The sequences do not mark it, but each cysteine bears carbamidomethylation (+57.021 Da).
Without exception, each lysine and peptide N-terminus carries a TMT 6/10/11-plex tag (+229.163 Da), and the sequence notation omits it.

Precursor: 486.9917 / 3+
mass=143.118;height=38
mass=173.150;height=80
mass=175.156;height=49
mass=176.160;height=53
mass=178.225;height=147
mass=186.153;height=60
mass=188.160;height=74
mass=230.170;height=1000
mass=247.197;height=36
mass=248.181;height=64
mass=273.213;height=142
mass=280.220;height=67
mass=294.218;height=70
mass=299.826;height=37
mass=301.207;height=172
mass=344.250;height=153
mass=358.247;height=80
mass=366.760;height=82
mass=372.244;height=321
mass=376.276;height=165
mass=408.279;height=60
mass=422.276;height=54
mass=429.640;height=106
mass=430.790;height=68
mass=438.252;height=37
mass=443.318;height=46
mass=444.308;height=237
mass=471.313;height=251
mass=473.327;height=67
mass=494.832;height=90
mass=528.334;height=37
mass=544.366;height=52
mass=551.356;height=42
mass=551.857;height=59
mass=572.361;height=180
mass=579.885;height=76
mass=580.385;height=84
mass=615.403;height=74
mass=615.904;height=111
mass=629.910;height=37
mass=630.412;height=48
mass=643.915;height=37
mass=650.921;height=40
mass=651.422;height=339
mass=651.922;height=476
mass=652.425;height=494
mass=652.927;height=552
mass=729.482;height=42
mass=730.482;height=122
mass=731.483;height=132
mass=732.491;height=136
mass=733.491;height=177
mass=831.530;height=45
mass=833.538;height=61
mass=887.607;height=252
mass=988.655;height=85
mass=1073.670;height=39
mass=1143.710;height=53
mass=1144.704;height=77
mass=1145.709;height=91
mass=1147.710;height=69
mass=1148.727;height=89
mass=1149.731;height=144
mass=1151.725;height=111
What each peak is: 376.276 y1; 887.607 y4; 444.308 y4²⁺; 988.655 y5; 494.832 y5²⁺; 544.366 y6²⁺; 579.885 y7²⁺; 301.207 b1; 372.244 b2; 471.313 b3; 572.361 b4; 273.213 a1; 344.250 a2; 443.318 a3; 230.170 cleaved tag; 580.385 y7²⁺ 13C
Ranked matches:
1. AAVTPGKK: firm, 99%
Precursor mass error: -0.4 ppm
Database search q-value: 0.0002
Residues whose order the peaks leave open: P5-K7

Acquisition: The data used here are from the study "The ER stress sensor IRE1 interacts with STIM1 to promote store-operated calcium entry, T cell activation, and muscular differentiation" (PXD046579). The biological material was derived from Mus musculus. Recorded for this sample: strain: mouse embryonic fibroblasts; material: cells; medium: 25 mM glucose medium; extract: Fe-NTA phosphopeptide enrichment; mixed genotypes: IRE1 knockout and IRE1 knockout with IRE1-HA re-expression. Proteins were proteolysed with trypsin. The fragmentation method was HCD, and the measurements were made on Orbitrap Fusion Lumos.